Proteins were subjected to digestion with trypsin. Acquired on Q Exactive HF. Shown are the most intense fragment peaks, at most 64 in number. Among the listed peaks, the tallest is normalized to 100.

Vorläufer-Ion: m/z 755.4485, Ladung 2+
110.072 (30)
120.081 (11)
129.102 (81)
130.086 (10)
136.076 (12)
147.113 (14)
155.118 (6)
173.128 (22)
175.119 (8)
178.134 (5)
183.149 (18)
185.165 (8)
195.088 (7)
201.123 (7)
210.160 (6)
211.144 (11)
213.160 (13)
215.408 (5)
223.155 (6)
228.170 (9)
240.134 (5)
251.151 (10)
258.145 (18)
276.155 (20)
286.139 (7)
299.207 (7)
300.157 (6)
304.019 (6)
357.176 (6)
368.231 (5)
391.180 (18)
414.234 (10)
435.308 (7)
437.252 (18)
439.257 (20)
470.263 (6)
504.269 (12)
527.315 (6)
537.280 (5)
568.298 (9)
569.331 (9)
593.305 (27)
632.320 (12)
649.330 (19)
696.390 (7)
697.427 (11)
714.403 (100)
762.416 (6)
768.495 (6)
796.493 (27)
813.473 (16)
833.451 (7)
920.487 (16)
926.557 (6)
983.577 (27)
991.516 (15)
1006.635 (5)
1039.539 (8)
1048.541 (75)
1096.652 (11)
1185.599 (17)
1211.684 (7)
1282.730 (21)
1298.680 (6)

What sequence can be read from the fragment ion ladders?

The uncharged mass of the precursor at m/z 755.4485 (2+) is 1508.882 Da.

In the y series, reading runs from the C-terminus and begins at water plus a proton (19.018):
y1 147.113: +128.095 = K
y2 276.155: +129.042 = E
y3 391.180: +115.025 = D
y4 504.269: +113.089 = L/I
y6 714.403: +210.134 = tentatively L/I + P, order unknown
y7 813.473: +99.070 = V
y8 926.557: +113.084 = L/I
y9 983.577: +57.020 = G
y10 1096.652: +113.075 = L/I
y11 1211.684: +115.032 = D
y12 1282.730: +71.046 = A
Last y -> MH+ (whole peptide): 227.16 = tentatively K + V, order unknown

b ions in order from the N-terminus, measured from a proton (1.007):
b2 228.170: +227.163 = tentatively K + V, order unknown
b3 299.207: +71.037 = A
b4 414.234: +115.027 = D
b5 527.315: +113.081 = L/I
b7 697.427: +170.112 = tentatively A + V, or G + L/I, order unknown
b8 796.493: +99.066 = V
b10 1006.635: +210.142 = tentatively L/I + P, order unknown

Result: {227.163}ADLGLV{210.142}LDEK, incomplete where a mass is shown. L stands for leucine or isoleucine, which have the same mass.

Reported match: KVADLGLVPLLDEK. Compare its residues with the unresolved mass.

- KV: calculated 227.163, observed 227.163
- PL: calculated 210.137, observed 210.142
Total: 1508.881 Da calculated, 1508.882 Da from the precursor.

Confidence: confident, 99%
Peaks accounted for: 129.102 is y1-H2O | 130.086 is y1-NH3 | 147.113 is y1 | 210.160 is b2-H2O | 211.144 is b2-NH3 | 228.170 is b2 | 258.145 is y2-H2O | 276.155 is y2 | 286.139 is int(VAD) | 299.207 is b3 | 300.157 is int(ADL) | 357.176 is int(ADLG) | 391.180 is y3 | 414.234 is b4 | 439.257 is int(PLLD) | 504.269 is y4 | 527.315 is b5 | 568.298 is int(PLLDE) | 696.390 is y6-H2O | 697.427 is b7 | 714.403 is y6 | 768.495 is a8 | 796.493 is b8 | 813.473 is y7 | 926.557 is y8 | 983.577 is y9 | 1006.635 is b10 | 1096.652 is y10 | 1211.684 is y11 | 1282.730 is y12